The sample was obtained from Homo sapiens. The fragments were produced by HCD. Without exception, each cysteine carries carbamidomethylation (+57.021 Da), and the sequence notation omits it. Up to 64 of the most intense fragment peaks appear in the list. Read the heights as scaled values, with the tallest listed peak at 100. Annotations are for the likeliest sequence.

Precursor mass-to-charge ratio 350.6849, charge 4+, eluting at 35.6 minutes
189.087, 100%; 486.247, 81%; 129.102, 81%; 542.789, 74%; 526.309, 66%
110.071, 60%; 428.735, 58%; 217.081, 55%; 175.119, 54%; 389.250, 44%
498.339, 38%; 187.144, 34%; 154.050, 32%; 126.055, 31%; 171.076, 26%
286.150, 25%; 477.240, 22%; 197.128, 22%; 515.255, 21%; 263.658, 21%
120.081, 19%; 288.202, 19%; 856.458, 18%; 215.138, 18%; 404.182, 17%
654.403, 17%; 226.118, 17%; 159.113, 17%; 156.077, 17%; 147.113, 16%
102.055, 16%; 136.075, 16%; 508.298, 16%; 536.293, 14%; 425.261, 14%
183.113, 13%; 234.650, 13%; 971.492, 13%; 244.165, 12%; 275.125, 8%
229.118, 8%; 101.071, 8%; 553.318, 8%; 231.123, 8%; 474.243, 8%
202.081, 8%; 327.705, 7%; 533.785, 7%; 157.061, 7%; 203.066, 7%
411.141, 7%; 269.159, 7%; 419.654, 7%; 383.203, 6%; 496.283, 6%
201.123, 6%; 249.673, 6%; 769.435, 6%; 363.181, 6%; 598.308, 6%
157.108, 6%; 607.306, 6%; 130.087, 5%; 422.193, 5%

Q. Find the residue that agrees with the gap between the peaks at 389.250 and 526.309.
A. Spacing 137.059 -> histidine (H), residue mass 137.059.

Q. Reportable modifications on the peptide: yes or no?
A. No, there is none to report.

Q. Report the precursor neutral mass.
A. Evaluating 4 × (m/z − 1.00728) gives 1398.710 Da.

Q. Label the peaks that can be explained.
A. imm. E (102.055); imm. H (110.071); y1-H2O+ (157.108); a2+ (159.113); y1+ (175.119); internal TI-CO (187.144); internal SE-CO (189.087); internal TI-H2O (197.128); internal LD-CO (201.123); internal DS (203.066); internal TI (215.138); internal SE (217.081); internal LD (229.118); y4++ (263.658); y2+ (288.202); y5++ (327.705); y3+ (389.250); y7++ (428.735); y8-H2O++ (477.240); y8++ (486.247); y4-H2O+ (508.298); y4+ (526.309); y9-H2O++ (533.785); y9++ (542.789); y10-H2O++ (598.308); y10++ (607.306); y5+ (654.403); y6+ (769.435); y7+ (856.458); y8+ (971.492)

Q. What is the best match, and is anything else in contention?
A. VSELDSDKHTIR [99%]

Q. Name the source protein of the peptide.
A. Filamin-C (FLNC, Q14315), residues 2456 to 2467.